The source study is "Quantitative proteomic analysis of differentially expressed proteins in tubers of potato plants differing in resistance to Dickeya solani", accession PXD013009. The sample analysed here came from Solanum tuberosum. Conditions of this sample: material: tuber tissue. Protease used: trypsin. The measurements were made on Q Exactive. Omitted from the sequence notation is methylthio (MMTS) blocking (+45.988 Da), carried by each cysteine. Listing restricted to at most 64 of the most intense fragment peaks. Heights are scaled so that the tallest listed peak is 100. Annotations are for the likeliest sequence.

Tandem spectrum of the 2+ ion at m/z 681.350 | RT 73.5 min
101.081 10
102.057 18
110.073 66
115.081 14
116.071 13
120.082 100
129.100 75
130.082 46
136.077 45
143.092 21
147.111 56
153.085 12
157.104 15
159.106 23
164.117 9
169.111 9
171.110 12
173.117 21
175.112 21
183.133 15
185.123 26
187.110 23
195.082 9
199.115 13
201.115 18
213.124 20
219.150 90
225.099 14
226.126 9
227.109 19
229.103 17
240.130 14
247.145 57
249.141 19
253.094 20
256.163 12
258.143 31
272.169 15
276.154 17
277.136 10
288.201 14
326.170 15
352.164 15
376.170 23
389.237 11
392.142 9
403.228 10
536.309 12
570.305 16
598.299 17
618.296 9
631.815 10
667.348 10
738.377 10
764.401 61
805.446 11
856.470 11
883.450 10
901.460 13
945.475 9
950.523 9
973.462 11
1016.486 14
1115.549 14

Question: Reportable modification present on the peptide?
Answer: No, nothing to report.

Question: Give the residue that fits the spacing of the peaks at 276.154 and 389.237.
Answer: That is a gap of 113.083, so it matches leucine or isoleucine (L/I) (residue mass 113.084).

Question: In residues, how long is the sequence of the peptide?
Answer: The peptide has 11 residues.

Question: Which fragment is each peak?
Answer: 147.11 is y1+ +K, 276.15 is y2+ +E, 389.24 is y3+ +L, 536.31 is y4+ +F, 667.35 is y5+ +M, 764.40 is y6+ +P, 901.46 is y7+ +H, 1016.49 is y8+ +D, 1115.55 is y9+ +V, 631.82 is y10++ +F, 247.15 is b2+ +VF, 598.30 is b5+ +VDH, 973.46 is b8+ +PMF, 129.10 is y1-H2O+, 258.14 is y2-H2O+, 883.45 is y7-H2O+, 219.15 is a2+, 570.31 is a5+, 225.10 is int. DH-CO, 253.09 is int. DH, 352.16 is int. VDH, 376.17 is int. PMF, 618.30 is int. PMFLE, 110.07 is imm(H), 120.08 is imm(F)

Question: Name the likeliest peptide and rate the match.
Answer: VFVDHPMFLEK (secure)

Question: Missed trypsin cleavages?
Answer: No missed sites.